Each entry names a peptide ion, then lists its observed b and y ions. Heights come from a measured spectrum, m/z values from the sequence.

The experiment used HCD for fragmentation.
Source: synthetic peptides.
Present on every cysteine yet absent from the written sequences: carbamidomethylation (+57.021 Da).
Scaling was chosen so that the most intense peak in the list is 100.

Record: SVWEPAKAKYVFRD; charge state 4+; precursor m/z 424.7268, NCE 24
134.0448 5 y1
187.1077 11 b2
398.8925 7 y10^3
437.2143 5 y3
503.9331 31 y12^3
513.7902 3 y8^2
536.2827 4 y4
536.9559 2 y13^3
549.3087 3 y9^2
597.8351 100 y10^2
662.3564 9 y11^2
699.3461 7 y5
827.4410 2 y6
898.4781 3 y7
1026.5731 1 y8

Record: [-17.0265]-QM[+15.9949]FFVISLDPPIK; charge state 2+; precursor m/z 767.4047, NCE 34
147.1128 5 y1
259.0747 29 b2
260.1969 2 y2
357.2496 7 y3
406.1431 65 b3
454.3024 100 y4
553.2115 30 b4
569.3293 4 y5
652.2800 8 b5
682.4134 2 y6
769.4454 24 y7
882.5295 24 y8
981.5979 11 y9
1128.6664 2 y10
1275.7347 1 y11

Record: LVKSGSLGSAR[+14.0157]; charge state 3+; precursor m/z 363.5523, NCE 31
174.1055 5 y3^2
189.1346 25 y1
213.1598 5 b2
260.1717 16 y2
347.2037 19 y3
404.2252 100 y4
438.7485 9 y9^2
488.2827 2 y10^2
517.3093 9 y5
572.3402 10 b6
604.3413 2 y6
661.3628 10 y7
748.3948 34 y8

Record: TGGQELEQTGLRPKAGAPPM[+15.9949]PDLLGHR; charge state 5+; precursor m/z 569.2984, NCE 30
159.0764 22 b2
175.1190 19 y1
216.0979 8 b3
241.6453 3 y4^2
298.1874 4 y5^2
312.1779 7 y2
344.1565 14 b4
369.1993 49 y3
383.5342 3 y10^3
404.2272 26 y7^2
473.1991 20 b5
482.2834 41 y4
526.2713 7 y9^2
565.6322 16 b17^3
574.7977 30 y10^2
586.2831 14 b6
595.3674 42 y5
597.9831 3 b18^3
630.3340 7 b19^3
633.6842 2 y18^3
635.8229 4 b12^2
667.3668 19 y19^3
674.3455 3 y13^2
679.3458 9 b20^3
710.0530 8 y20^3
710.3944 24 y6
715.3257 10 b7
753.0672 3 y21^3
807.4471 100 y7
812.4261 3 b16^2
833.7761 3 y23^3
843.3843 3 b8
954.4825 3 y8
1051.5353 3 y9

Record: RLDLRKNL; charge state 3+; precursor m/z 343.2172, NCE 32
132.1019 15 y1
265.6741 10 y4^2
270.1924 16 b2
322.2161 13 y5^2
327.7059 14 b5^2
374.2398 3 y3
385.2194 100 b3
391.7534 19 b6^2
448.7749 14 b7^2
498.3035 7 b4
530.3409 24 y4
654.4045 2 b5
758.4519 2 y6